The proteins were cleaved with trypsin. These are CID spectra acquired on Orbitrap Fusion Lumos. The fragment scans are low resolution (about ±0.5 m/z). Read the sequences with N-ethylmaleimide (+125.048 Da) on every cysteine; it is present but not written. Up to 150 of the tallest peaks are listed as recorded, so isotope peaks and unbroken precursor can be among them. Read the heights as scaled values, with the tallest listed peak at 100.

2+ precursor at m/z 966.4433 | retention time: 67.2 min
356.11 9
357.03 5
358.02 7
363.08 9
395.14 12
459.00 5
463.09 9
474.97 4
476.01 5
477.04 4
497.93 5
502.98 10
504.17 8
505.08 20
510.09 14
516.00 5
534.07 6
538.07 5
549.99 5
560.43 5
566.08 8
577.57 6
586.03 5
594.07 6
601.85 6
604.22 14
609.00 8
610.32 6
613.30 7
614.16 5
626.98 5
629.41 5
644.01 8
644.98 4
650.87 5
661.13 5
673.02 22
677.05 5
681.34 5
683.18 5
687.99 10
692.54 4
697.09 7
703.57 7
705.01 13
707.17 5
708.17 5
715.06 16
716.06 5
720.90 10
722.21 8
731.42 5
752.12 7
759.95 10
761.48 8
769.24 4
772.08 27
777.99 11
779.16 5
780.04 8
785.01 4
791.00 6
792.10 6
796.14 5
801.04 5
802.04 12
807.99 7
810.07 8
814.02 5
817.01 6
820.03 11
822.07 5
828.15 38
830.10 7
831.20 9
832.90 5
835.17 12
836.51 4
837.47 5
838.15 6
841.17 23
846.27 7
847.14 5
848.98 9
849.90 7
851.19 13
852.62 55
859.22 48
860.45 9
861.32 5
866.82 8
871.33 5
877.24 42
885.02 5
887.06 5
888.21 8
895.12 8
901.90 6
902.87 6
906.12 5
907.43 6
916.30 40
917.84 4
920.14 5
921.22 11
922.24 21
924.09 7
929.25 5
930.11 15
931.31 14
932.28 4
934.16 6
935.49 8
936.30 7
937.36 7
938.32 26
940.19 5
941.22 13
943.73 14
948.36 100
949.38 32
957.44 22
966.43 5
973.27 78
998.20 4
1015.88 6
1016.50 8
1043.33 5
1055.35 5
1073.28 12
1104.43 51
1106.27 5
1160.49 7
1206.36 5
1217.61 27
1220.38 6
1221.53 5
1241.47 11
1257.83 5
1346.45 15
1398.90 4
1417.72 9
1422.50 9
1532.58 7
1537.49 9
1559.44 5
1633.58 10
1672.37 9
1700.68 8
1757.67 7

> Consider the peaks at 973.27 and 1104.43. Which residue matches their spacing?
The spacing of 131.16 matches methionine (M), whose residue mass is 131.04.

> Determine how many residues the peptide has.
The peptide has 18 residues.

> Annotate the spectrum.
- 395.14: y3
- 497.93: b5-17
- 510.09: y4
- 586.03: b6
- 673.02: y5
- 697.09: b7-18
- 715.06: b7
- 716.06: b7 13C
- 772.08: y6
- 810.07: b8-18
- 828.15: b8
- 841.17: y7-18
- 859.22: y7
- 916.30: y8
- 941.22: b9-18
- 957.44: parent-18(2+)
- 973.27: y9
- 1055.35: b11-18
- 1073.28: b11
- 1104.43: y10
- 1160.49: b12
- 1217.61: y11
- 1241.47: b13-18
- 1346.45: y12
- 1417.72: y13
- 1422.50: b14
- 1532.58: y14
- 1537.49: b15
- 1633.58: y15
- 1700.68: b16
- 1757.67: b17

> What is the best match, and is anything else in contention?
AQVTDAELMGGSVYDYGR
Reliability: very high
Also possible: none found

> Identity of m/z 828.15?
m/z 828.15 = b8; the first 8 residues (AQVTDAEL), charge 1+.

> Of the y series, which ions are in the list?
y3, y4, y5, y6, y7, y8, y9, y10, y11, y12, y13, y14 and y15.

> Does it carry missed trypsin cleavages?
None were missed.